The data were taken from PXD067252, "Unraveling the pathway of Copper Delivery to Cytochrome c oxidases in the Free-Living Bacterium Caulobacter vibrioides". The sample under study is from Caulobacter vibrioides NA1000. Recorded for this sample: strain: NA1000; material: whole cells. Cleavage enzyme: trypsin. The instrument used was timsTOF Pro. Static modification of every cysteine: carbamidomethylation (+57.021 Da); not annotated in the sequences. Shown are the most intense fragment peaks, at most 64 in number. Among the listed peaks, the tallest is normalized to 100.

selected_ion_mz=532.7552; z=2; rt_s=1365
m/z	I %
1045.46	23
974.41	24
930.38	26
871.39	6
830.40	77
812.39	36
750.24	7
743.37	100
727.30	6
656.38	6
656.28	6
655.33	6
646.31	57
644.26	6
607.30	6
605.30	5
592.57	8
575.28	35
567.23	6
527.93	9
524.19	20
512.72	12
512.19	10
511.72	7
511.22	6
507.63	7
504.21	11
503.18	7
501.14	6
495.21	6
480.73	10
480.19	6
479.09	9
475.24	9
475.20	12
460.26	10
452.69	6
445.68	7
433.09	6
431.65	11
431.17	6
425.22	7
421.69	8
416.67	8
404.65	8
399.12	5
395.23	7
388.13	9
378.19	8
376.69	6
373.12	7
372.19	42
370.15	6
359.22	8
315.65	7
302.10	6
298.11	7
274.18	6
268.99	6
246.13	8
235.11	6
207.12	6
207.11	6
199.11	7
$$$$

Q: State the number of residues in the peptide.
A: It has 10 residues.

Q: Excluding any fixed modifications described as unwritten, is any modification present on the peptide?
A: The answer is no.

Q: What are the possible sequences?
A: SFSPADGEVR, 0.99

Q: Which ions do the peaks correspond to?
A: {"207.12": "a2", "235.11": "b2", "302.10": "internal DGE", "372.19": "y7^2", "460.26": "y4", "575.28": "y5", "644.26": "b7-H2O", "646.31": "y6", "743.37": "y7", "812.39": "y8-H2O", "830.40": "y8"}

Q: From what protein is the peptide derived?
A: histidine kinase (chvG, A0A0H3C4S8), residues 434 to 443.